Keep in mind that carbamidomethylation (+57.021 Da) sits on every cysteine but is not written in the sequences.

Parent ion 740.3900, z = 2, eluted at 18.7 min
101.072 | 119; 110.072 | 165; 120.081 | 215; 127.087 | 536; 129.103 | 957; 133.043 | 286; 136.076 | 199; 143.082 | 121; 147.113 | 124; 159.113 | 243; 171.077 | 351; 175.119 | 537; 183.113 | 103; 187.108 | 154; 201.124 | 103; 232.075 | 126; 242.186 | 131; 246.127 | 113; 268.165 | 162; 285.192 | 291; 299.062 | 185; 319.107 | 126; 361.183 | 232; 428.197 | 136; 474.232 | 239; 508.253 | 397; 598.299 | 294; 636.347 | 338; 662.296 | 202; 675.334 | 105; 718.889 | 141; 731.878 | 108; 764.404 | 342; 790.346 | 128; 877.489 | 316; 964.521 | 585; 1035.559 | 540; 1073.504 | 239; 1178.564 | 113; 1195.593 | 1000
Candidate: [Carbamyl]-LKCASLQKFGER - firm
Modified residues: carbamylation on the N-terminus
Formula: C63H106N20O19S
Calculated monoisotopic mass: 1478.7664 Da
Precursor error: -0.6 ppm
Explained intensity: 69%
Bonds covered: 9 of 11
Source protein: Albumin (ALB, P02768)
Location: 222-233
Observed mass: 1478.765 Da
Fragment matches: 101.072 -> Q immonium | 120.081 -> F immonium | 129.103 -> a1 | 133.043 -> C(cam) immonium | 175.119 -> y1 | 183.113 -> int. SL-H2O | 201.124 -> int. SL | 232.075 -> int. CA | 268.165 -> b2-NH3 | 285.192 -> b2 | 319.107 -> int. CAS | 361.183 -> y3 | 428.197 -> b3-NH3 | 508.253 -> y4 | 598.299 -> y10^2 | 636.347 -> y5 | 731.878 -> precursor-NH3^2 | 764.404 -> y6 | 877.489 -> y7 | 964.521 -> y8 | 1035.559 -> y9 | 1178.564 -> y10-NH3 | 1195.593 -> y10

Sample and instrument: The specimen is from Homo sapiens. The sample: material: PBMC supernatant (secretome). Proteins were proteolysed with trypsin. Precursors were fragmented using HCD.